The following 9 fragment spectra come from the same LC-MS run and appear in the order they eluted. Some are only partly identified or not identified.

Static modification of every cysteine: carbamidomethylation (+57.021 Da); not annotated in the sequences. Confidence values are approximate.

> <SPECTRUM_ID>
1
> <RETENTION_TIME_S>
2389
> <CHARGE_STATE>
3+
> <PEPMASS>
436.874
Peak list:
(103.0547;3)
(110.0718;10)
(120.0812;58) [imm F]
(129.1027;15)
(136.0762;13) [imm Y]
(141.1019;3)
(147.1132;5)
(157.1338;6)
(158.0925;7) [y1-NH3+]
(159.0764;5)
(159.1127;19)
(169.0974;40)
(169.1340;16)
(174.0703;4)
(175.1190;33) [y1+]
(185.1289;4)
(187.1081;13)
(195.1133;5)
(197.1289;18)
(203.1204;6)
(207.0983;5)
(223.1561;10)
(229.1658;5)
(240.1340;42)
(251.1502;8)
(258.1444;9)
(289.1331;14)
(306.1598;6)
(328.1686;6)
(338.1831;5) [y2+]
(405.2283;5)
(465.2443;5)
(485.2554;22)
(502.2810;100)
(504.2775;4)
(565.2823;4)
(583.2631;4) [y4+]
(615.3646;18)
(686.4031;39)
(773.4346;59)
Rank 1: FKDTFSNMYR
Confidence in the match: 0.90
Likely interfering peptide: VSALPVMR (2+, m/z 436.76): b2+ 187.1081, b3+ 258.1444, y2+ 306.1598, y3+ 405.2283, y4+ 502.2810, y5+ 615.3646, y6+ 686.4031, y7+ 773.4346

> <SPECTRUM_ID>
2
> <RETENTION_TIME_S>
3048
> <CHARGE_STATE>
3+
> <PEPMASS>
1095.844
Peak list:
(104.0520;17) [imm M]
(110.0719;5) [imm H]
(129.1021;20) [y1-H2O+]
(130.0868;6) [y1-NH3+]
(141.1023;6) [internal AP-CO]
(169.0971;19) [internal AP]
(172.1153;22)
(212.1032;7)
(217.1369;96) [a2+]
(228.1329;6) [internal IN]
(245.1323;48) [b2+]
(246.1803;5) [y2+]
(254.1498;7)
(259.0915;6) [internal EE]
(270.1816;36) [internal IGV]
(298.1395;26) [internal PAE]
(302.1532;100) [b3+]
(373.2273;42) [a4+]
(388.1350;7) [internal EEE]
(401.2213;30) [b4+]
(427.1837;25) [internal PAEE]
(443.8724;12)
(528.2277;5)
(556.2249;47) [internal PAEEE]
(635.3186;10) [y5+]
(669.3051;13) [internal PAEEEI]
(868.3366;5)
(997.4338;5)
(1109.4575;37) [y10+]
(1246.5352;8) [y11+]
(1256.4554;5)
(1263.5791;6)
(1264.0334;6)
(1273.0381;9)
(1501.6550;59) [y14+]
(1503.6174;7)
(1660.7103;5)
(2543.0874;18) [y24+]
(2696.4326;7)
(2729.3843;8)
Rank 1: MIGVIGTAPAEEEINTGTPGTHGGNMDCTQVK
Confidence in the match: 0.90

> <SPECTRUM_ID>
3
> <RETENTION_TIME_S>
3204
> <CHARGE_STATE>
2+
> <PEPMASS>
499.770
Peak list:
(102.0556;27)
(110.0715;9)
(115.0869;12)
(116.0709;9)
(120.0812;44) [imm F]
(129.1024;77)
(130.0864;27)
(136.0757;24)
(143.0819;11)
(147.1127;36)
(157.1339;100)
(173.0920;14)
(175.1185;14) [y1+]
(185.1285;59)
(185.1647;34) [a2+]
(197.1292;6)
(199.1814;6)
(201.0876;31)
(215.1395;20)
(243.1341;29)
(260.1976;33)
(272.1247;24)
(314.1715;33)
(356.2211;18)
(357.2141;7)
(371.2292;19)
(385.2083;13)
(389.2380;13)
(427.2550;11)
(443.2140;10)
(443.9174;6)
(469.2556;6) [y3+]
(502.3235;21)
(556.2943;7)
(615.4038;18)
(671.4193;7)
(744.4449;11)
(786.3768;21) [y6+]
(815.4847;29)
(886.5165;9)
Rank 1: VITTDFFR
Confidence in the match: 0.90
Likely interfering peptide: LAAEILELK (2+, m/z 500.31): y1+ 147.1127, b2+ 185.1285, y2+ 260.1976, b4+ 385.2083, y3+ 389.2380, y4+ 502.3235, y5+ 615.4038, y6+ 744.4449, y7+ 815.4847

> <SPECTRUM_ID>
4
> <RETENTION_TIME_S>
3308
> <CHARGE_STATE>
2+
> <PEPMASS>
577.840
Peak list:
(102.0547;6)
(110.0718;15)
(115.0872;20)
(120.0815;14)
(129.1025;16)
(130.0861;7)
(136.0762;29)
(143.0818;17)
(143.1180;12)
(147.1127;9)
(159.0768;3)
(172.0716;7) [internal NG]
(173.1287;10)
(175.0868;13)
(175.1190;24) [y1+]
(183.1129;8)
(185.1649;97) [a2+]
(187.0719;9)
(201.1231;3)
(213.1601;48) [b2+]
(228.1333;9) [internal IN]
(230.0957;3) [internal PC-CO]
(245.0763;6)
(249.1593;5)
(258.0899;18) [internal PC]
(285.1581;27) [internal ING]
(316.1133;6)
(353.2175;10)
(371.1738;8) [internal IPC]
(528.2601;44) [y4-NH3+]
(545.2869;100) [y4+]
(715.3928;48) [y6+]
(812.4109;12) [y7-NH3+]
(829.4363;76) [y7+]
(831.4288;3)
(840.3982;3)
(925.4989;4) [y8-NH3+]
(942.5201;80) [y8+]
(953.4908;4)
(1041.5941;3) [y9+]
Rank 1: IVINGIPCLR
Confidence in the match: 0.99

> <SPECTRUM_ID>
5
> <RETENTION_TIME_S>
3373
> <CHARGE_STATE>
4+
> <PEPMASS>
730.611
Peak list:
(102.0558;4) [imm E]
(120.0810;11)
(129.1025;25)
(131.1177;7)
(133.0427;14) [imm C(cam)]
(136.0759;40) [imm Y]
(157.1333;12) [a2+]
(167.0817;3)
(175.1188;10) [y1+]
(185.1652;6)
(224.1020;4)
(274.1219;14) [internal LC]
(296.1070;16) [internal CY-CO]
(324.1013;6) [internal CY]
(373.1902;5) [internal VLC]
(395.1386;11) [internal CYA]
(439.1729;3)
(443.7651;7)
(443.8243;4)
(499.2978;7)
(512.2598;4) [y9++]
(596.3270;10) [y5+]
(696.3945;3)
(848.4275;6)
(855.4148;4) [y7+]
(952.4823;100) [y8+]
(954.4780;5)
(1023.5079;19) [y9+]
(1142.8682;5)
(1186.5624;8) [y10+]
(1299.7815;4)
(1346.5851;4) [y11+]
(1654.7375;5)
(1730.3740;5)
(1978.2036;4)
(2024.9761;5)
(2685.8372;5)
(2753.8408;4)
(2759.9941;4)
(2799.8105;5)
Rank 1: ALKEAESYDGPSIVLCYAPCVNHGLR
Confidence in the match: 0.90

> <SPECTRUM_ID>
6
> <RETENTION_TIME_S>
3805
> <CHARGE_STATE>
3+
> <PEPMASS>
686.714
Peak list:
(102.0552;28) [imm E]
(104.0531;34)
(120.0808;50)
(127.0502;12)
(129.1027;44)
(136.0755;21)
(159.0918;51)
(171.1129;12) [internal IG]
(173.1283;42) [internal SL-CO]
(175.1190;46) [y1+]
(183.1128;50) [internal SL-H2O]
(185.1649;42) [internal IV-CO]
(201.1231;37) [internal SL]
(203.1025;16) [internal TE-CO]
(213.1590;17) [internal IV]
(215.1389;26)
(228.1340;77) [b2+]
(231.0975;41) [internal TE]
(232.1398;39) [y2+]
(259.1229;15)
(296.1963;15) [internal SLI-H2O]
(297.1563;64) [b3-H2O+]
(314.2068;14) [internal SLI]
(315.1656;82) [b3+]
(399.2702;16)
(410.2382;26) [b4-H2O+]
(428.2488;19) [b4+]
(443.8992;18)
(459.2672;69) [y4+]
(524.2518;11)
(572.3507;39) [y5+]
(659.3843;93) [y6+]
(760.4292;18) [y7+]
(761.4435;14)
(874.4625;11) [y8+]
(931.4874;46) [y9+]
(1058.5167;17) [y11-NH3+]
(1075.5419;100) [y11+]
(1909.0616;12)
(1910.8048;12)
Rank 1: LNSLIVTEIGSGNTSINLGR
Confidence in the match: 0.99

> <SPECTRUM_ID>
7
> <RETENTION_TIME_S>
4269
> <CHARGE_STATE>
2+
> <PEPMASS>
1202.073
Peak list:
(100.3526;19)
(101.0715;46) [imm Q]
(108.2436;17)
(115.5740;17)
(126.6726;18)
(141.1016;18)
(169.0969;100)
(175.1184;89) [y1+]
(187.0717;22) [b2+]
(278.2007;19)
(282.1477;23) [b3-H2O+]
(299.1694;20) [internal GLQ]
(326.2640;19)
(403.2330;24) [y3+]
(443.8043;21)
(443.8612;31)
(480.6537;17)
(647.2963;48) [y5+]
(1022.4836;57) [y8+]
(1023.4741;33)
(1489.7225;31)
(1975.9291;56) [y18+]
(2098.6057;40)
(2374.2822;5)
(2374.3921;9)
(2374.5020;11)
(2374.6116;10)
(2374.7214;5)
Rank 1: EGLQPALDAGSNIDLFDEDIDR
Confidence in the match: 0.90

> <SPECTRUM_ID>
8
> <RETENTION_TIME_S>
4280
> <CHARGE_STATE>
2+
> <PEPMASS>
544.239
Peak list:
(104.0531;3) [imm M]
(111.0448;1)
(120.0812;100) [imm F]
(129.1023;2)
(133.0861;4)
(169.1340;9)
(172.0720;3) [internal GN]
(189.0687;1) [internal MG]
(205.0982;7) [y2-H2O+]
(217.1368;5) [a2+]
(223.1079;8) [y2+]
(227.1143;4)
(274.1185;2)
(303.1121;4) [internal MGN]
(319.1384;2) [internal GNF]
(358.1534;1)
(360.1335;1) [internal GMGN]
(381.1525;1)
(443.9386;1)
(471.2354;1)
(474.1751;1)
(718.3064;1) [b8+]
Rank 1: LMGGGMGNFFG
Confidence in the match: 0.60

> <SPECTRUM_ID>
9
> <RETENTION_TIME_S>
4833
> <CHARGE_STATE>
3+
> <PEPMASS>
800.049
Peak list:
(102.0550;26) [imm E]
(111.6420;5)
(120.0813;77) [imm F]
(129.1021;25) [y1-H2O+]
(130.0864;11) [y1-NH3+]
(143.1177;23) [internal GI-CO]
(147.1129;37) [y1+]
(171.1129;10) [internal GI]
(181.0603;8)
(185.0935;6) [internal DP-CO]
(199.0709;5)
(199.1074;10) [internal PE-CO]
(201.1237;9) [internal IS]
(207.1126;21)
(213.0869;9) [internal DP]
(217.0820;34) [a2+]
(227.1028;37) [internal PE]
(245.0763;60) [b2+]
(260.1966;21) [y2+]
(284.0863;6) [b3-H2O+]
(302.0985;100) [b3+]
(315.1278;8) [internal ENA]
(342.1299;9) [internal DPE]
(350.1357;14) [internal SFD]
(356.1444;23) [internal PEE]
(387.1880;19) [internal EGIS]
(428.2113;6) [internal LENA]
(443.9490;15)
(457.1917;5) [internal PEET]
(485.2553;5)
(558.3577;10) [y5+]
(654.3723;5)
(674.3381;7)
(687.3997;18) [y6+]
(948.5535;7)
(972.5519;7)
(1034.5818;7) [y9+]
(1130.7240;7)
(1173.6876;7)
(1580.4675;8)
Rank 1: DEGISFDPEETGSSFLENALIK
Confidence in the match: 0.90

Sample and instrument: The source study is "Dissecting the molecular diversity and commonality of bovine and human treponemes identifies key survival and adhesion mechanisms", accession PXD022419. Proteins were proteolysed with trypsin. For these measurements the instrument was Q Exactive.